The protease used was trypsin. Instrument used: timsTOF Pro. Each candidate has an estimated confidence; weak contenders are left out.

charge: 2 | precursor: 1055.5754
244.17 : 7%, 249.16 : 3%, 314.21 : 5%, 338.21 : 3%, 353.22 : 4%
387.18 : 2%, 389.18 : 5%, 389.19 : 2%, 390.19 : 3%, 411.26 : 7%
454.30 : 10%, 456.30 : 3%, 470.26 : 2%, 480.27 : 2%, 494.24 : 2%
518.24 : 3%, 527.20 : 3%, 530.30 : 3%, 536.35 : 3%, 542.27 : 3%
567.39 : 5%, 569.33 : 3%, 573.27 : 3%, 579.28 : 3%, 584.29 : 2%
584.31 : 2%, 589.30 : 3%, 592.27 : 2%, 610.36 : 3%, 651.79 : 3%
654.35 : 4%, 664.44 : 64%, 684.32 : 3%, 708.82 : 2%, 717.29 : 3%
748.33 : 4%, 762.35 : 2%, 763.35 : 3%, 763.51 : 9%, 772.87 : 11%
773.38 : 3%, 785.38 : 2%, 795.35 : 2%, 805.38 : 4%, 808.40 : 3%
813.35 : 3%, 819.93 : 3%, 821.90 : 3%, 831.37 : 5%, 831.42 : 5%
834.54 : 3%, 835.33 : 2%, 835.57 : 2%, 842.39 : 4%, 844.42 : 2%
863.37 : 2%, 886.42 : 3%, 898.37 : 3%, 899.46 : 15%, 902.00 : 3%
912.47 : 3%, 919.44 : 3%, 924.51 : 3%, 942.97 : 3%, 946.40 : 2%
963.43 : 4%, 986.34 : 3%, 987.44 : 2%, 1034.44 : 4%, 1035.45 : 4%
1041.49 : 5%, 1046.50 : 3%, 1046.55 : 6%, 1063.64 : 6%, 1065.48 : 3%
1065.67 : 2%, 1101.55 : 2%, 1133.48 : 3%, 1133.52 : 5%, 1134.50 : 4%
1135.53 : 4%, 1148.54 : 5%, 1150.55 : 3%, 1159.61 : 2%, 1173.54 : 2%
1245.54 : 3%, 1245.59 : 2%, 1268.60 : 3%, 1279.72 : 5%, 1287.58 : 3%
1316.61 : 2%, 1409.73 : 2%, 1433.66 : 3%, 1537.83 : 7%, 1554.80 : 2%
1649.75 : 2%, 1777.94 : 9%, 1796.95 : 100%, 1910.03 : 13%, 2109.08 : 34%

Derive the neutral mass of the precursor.
With 1.00728 as the proton mass, (m/z − 1.00728) × 2 = 2109.136 Da.

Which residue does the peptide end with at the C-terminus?
Lysine, symbol K.

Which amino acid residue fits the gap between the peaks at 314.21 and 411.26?
Subtraction gives 97.05, which matches the residue mass of proline (P) (97.05).

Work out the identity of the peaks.
244.17 -> y2 | 454.30 -> y4 | 567.39 -> y5 | 664.44 -> y6 | 763.51 -> y7 | 834.54 -> y8 | 1063.64 -> y10 | 1279.72 -> y12 | 1796.95 -> y16 | 1910.03 -> y17 | 314.21 -> b3 | 411.26 -> b4 | 831.42 -> b7 | 1148.54 -> b10

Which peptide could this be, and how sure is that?
  TVIPYQESETQAVPLPLPK, very strong

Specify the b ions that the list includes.
b3, b4, b7 and b10.